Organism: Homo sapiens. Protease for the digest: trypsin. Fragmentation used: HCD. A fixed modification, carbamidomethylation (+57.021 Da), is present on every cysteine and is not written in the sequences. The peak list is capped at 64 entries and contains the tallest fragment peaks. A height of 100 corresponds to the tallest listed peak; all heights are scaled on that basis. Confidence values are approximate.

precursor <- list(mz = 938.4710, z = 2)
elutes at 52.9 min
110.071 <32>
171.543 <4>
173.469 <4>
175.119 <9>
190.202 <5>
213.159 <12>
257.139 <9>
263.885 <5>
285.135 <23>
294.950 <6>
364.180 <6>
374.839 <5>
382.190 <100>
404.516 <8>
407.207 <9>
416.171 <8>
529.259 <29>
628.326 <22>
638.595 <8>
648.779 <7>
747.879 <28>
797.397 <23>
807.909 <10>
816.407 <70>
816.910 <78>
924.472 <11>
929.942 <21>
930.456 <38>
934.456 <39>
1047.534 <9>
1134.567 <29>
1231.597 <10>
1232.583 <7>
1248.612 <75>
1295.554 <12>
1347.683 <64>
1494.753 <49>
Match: LMHFVNSLHNYIMTR
Match confidence: 99%
Other contenders: nothing close
Mods: none
Molecular formula: C84H130N24O21S2
Theoretical neutral mass: 1874.9284 Da
Error: -0.5 ppm
Source protein: Gamma-tubulin complex component 5 (TUBGCP5, Q96RT8)
Location: 890-904
Measured neutral mass: 1874.927 Da
Residues the ladder does not order: L1-M2, N10-I12, M13-T14
Annotation:
110.071 <32> imm H
171.543 <4> ?
173.469 <4> ?
175.119 <9> y1
190.202 <5> ?
213.159 <12> ?
257.139 <9> int. HF-CO
263.885 <5> ?
285.135 <23> int. HF
294.950 <6> ?
364.180 <6> b3-H2O
374.839 <5> ?
382.190 <100> b3
404.516 <8> ?
407.207 <9> y3
416.171 <8> ?
529.259 <29> b4
628.326 <22> b5
638.595 <8> ?
648.779 <7> ?
747.879 <28> y12++
797.397 <23> y6
807.909 <10> ?
816.407 <70> y13++
816.910 <78> y13++ 13C
924.472 <11> b8-H2O
929.942 <21> ?
930.456 <38> ?
934.456 <39> y7
1047.534 <9> y8
1134.567 <29> y9
1231.597 <10> y10-NH3
1232.583 <7> ?
1248.612 <75> y10
1295.554 <12> ?
1347.683 <64> y11
1494.753 <49> y12